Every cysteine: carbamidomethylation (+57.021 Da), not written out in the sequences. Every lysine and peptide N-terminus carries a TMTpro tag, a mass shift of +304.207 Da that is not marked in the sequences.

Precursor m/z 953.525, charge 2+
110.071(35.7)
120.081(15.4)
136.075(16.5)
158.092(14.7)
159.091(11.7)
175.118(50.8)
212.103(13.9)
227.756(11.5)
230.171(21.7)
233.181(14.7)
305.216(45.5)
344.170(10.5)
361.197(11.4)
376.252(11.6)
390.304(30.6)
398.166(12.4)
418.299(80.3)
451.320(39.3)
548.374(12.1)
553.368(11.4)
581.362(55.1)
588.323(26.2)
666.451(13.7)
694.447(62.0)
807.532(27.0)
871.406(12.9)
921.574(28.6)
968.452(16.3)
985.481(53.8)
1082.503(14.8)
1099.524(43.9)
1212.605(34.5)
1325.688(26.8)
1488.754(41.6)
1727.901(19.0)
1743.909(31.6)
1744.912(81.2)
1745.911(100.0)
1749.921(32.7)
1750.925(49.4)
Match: LYLINPNGEVQWR (confidence 99%)
Mods: only the fixed ones; Molecular formula: C82[13C]7H137N21[15N]2O23; Matched intensity: 62%; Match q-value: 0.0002; Neutral mass: 1905.035 Da; Order not shown by the fragments: P6-E9, V10-Q11
Assignments:
175.118  y1
361.197  y2
588.323  y4
985.481  y8
1099.524  y9
1212.605  y10
1325.688  y11
1488.754  y12
418.299  b1
581.362  b2
694.447  b3
807.532  b4
921.574  b5
158.092  y1-NH3
344.170  y2-NH3
871.406  y7-NH3
968.452  y8-NH3
1082.503  y9-NH3
390.304  a1
553.368  a2
666.451  a3
212.103  NP internal
398.166  PNGE internal
136.075  imm Y
159.091  imm W
305.216  intact tag

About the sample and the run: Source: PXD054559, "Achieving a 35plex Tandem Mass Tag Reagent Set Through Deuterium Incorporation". Organism: Homo sapiens. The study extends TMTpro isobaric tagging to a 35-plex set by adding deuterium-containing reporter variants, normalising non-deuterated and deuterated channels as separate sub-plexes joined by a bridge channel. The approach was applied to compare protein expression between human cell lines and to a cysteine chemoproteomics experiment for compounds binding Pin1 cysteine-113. Sample conditions: material: cells. Digestion of the proteins employed trypsin. Fragmentation was done with HCD.